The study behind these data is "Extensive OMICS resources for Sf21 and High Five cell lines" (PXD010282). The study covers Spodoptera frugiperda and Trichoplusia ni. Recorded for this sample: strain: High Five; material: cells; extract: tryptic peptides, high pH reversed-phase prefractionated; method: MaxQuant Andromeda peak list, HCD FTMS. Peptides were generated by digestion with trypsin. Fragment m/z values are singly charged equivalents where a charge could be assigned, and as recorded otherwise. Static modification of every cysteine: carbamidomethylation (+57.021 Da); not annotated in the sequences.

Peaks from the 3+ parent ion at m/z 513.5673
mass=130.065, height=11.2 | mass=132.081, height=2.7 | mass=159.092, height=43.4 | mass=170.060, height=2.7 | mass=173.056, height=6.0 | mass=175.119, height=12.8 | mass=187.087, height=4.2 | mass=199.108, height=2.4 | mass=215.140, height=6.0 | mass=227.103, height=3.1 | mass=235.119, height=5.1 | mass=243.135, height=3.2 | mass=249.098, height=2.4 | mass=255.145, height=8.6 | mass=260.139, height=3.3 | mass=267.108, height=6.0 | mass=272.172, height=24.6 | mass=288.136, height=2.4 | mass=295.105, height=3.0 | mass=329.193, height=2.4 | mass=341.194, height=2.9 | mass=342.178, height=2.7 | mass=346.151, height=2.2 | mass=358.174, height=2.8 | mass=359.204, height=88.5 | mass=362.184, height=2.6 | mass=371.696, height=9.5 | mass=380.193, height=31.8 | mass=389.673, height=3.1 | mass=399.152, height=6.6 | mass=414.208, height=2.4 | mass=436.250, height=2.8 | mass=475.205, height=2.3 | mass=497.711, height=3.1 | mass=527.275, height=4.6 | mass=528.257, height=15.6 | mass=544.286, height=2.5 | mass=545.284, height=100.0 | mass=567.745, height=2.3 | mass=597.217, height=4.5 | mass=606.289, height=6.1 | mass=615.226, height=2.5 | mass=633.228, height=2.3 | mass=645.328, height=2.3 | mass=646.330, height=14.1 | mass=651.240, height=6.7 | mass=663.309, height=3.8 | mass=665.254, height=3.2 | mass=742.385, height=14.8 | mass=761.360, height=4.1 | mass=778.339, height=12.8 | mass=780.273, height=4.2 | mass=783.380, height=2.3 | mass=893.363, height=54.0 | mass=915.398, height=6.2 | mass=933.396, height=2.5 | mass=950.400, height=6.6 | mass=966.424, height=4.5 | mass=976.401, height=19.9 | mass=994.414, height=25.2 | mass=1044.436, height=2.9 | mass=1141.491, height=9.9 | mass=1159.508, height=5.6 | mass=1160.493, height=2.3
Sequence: IEHPEGDDTWSPR
Est. probability: 0.99
Other contenders: -
PTMs: none | Elemental formula: C66H95N19O24 | Theoretical neutral mass: 1537.6797 Da | Mass error: +0.2 ppm | Measured neutral mass: 1537.680 Da | Order taken from the database: I1-E2, P4-E5
Matched peaks: {"immonium W": 159.092, "GD internal": 173.056, "y1": 175.119, "PE-CO internal": 199.108, "a2": 215.140, "PE internal": 227.103, "HP internal": 235.119, "b2": 243.135, "EH-H2O internal": 249.098, "y2-NH3": 255.145, "TW-CO internal": 260.139, "EH internal": 267.108, "y2": 272.172, "TW internal": 288.136, "y3-H2O": 341.194, "y3-NH3": 342.178, "y3": 359.204, "b3-H2O": 362.184, "b3": 380.193, "b7^2": 389.673, "PEGD internal": 399.152, "b9^2": 497.711, "y4-H2O": 527.275, "y4-NH3": 528.257, "y4": 545.284, "b5": 606.289, "PEGDDT internal": 615.226, "y5": 646.330, "b6": 663.309, "y6": 761.360, "b7": 778.339, "b8": 893.363, "y8-H2O": 915.398, "a9": 966.424, "b9-H2O": 976.401, "b9": 994.414, "y9-H2O": 1044.436, "y10-H2O": 1141.491, "y10": 1159.508}